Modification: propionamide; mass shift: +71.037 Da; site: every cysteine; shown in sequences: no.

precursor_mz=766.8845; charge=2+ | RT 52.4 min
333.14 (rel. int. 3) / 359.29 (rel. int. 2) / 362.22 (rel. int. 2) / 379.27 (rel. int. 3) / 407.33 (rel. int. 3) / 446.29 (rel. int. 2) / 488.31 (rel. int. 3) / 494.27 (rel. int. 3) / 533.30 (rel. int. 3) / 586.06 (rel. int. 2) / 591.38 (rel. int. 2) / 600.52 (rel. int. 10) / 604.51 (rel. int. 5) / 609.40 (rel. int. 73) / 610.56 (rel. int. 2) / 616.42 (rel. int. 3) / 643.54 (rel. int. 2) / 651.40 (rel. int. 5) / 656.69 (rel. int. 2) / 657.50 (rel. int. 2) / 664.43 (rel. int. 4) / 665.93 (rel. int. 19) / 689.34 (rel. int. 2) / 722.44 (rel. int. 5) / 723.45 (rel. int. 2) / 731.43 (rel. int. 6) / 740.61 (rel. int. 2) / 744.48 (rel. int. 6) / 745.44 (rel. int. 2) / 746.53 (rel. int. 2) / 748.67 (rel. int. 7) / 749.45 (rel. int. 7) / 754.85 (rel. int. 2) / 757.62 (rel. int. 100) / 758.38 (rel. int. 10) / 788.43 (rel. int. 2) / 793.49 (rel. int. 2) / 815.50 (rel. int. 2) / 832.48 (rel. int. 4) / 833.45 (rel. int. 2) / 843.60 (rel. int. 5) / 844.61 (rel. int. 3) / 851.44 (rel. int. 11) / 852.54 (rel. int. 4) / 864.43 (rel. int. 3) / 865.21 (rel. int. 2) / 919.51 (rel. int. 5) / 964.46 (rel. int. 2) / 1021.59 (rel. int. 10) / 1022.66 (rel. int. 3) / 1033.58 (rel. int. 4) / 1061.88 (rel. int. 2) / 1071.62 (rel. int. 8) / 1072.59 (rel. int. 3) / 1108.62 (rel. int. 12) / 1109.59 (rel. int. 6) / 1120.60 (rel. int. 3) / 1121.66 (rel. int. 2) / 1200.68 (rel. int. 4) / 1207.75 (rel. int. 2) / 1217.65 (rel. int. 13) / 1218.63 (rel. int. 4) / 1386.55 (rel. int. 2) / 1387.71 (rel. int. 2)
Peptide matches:
1. SDLPSNSTN[+0.9840]GLLWK: 0.98
Mods: deamidation on N9
Formula: C67H105N17O24
Error: +1.7 ppm
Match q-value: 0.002
Observed mass: 1531.754 Da
Fragment ions: [(333.14, "y_2"), (446.29, "y_3"), (600.52, "y_11-H2O 2+"), (609.40, "y_11 2+"), (616.42, "y_5"), (665.93, "y_12 2+"), (731.43, "y_6"), (757.62, "parent-H2O 2+"), (832.48, "y_7"), (833.45, "y_7 isotope"), (919.51, "y_8"), (1033.58, "y_9"), (1120.60, "y_10"), (1121.66, "y_10 isotope"), (1217.65, "y_11"), (1218.63, "y_11 isotope"), (1386.55, "b_13"), (1387.71, "b_13 isotope")]

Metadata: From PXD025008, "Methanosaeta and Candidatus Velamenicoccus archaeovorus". Conditions of this sample: run type: fraction series; organism: Methanosaeta and Candidatus Velamenicoccus archaeovorus (enrichment culture); material: cells; medium: methanogenic medium with limonene as carbon source; extract: 10 000 S pellet (10kS cells); fraction: gel slice 02. Digested with trypsin. Fragmentation was carried out by CID, with LTQ Orbitrap Velos as the instrument. Fragments were measured at unit resolution, so match them within 0.5 m/z.